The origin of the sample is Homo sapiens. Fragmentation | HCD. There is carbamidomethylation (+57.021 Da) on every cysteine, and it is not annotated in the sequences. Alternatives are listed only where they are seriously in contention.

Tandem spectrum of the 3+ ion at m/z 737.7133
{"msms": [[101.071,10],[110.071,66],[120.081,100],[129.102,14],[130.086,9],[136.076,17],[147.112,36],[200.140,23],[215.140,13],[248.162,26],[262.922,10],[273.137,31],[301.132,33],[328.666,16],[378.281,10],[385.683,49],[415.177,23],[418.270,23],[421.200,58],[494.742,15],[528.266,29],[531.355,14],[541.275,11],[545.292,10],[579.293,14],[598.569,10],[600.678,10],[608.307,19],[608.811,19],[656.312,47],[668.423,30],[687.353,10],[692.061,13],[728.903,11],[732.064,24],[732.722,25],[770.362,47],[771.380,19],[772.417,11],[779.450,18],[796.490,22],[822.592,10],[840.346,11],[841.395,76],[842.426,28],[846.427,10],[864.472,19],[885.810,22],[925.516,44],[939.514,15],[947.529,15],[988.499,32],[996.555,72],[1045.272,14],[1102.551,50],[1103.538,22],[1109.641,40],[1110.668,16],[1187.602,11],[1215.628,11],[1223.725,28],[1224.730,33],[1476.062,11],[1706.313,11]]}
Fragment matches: immonium Q 101.071, immonium H 110.071, immonium F 120.081, y1-H2O 129.102, y1-NH3 130.086, immonium Y 136.076, y1 147.112, int(LT) 215.140, y2 248.162, a2 273.137, b2 301.132, b5^2 328.666, b6^2 385.683, b3 415.177, y4 418.270, b7^2 421.200, b8^2 494.742, b4 528.266, y5 531.355, b10^2 608.307, b10^2 13C 608.811, b5 656.312, y6 668.423, b6 770.362, y7-NH3 779.450, b7 841.395, y8 925.516, y9 996.555, y10 1109.641
Plausible peptides:
* HYNLQNAFNLAEQHLGLTK - 99%
Bond coverage: 15 of 18 | Protein: Spectrin beta chain, non-erythrocytic 1 (SPTBN1, Q01082) | Observed mass: 2210.118 Da | Residues the ladder does not order: H1-Y2, E12-Q13, G16-L17